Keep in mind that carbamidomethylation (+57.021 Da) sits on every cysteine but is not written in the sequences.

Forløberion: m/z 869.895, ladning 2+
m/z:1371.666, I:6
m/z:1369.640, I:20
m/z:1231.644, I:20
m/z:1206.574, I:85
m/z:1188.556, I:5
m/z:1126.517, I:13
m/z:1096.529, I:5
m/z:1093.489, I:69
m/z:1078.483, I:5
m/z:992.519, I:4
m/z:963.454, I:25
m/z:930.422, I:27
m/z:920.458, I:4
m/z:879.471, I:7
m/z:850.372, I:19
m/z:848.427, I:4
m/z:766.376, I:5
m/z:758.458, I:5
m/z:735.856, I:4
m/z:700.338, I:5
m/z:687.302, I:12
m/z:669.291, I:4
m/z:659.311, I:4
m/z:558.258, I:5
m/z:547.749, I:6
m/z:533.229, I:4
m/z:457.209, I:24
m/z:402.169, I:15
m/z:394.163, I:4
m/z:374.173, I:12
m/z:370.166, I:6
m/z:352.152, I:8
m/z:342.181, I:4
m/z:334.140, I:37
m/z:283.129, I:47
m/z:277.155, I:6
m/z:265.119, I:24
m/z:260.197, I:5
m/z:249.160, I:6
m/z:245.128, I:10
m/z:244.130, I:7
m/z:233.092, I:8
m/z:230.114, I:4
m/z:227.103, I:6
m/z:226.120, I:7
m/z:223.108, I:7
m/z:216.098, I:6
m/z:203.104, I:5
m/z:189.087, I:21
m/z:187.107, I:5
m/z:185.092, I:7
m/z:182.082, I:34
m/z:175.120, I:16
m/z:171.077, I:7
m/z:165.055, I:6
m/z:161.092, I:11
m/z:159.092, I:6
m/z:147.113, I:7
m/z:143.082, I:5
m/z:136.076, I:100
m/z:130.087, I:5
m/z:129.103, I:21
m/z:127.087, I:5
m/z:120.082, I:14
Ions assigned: 120.082 [imm F]; 136.076 [imm Y]; 161.092 [int. ST-CO]; 171.077 [int. ST-H2O]; 182.082 [y1]; 189.087 [int. ST]; 226.120 [b2-H2O]; 227.103 [b2-NH3]; 244.130 [b2]; 245.128 [int. PF]; 249.160 [int. YI-CO]; 265.119 [y2-H2O]; 277.155 [int. YI]; 283.129 [y2]; 342.181 [int. PPF]; 352.152 [y3-H2O]; 370.166 [y3]; 394.163 [int. TEY]; 457.209 [b8-NH3++]; 533.229 [y4]; 558.258 [int. PPFDT]; 687.302 [int. PPFDTE]; 700.338 [b6]; 930.422 [b8]; 1093.489 [b9]; 1188.556 [b10-H2O]; 1206.574 [b10]; 1369.640 [b11]
Putative peptide: KDPPFDTEYIYSTY [99%]
Modified residues: none
Molecular formula: C82H111N15O27
Calculated mass: 1737.7774 Da
Intensity explained: 64%
Source protein: Glutathione synthetase (gshB, A0A4Q2EBB3)
Location: 87-100
Taxon: Enterobacter cloacae
Precursor neutral mass: 1737.775 Da
Termini: one end was not made by the enzyme

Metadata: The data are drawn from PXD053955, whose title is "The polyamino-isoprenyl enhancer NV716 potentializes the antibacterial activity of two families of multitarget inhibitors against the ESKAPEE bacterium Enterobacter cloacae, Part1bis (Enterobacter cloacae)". Source species: Enterobacter cloacae. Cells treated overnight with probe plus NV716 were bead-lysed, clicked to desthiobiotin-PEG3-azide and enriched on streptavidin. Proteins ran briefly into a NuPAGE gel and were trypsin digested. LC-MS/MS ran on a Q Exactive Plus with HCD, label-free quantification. Conditions of this sample: strain: ATCC 23355; material: cell lysate; extract: streptavidin enrichment of click-labelled proteins. The digest was prepared with trypsin. Data were collected on Q Exactive Plus. Processing: isotope clusters collapsed and converted to charge 1; other peaks left as measured.